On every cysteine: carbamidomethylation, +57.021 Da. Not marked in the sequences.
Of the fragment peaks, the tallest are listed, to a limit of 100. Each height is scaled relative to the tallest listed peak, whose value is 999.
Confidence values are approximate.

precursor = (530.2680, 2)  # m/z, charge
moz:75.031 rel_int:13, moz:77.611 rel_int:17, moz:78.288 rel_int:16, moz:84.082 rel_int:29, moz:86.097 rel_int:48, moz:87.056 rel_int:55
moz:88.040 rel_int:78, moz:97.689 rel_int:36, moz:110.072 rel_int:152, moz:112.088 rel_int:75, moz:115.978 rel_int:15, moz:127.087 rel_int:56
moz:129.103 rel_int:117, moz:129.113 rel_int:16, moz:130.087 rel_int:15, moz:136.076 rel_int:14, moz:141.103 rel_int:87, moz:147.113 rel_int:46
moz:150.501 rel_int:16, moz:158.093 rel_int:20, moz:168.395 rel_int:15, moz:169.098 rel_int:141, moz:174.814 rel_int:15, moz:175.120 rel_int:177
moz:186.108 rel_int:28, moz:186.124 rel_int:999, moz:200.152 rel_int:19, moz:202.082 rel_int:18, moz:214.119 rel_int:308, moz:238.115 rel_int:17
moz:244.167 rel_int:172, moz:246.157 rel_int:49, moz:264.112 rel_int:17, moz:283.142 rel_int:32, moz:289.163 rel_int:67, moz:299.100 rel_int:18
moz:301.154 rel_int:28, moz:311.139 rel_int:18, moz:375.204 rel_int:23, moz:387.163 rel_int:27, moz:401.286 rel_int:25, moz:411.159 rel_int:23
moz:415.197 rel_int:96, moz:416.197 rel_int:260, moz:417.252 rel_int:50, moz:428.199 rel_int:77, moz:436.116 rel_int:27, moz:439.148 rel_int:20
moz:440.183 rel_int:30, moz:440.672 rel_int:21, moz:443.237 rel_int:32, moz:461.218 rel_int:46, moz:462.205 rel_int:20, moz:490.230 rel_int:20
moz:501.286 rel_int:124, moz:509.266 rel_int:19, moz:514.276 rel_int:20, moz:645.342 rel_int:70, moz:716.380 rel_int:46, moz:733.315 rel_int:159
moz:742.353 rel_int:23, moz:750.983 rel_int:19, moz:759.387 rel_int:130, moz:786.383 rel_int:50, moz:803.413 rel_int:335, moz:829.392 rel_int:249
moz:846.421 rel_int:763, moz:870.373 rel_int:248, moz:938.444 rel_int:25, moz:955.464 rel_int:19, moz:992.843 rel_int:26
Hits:
1. NVSNNAK[Carbamyl]NR [90%]
Matched intensity: 51%
Cleavages seen: 5 of 8
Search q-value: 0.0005
Stretches of unproven order: N1-V2, N5-K7
Peaks accounted for: a1 (87.056); R-NH3 immonium (112.088); R immonium (129.113); y1-NH3 (158.093); y1 (175.120); a2 (186.124); int. SN (202.082); b2 (214.119); b3-H2O (283.142); y2 (289.163); b3 (301.154); int. SNNA (387.163); b4 (415.197); y3-NH3 (443.237); y4-NH3 (514.276); y5 (645.342); y6 (759.387); y7-NH3 (829.392); y7 (846.421)

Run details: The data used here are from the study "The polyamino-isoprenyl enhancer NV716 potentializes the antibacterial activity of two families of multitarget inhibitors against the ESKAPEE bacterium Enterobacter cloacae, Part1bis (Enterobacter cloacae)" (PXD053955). The sample was taken from Enterobacter cloacae. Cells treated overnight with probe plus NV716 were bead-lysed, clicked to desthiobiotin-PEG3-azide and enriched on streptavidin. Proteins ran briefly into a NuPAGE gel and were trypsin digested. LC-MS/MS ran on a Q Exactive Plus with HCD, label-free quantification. Conditions of this sample: strain: ATCC 23355; material: cell lysate; extract: streptavidin enrichment of click-labelled proteins. The digest was prepared with trypsin. The instrument was Q Exactive Plus. The software merged each recognised isotope cluster into one peak at charge 1.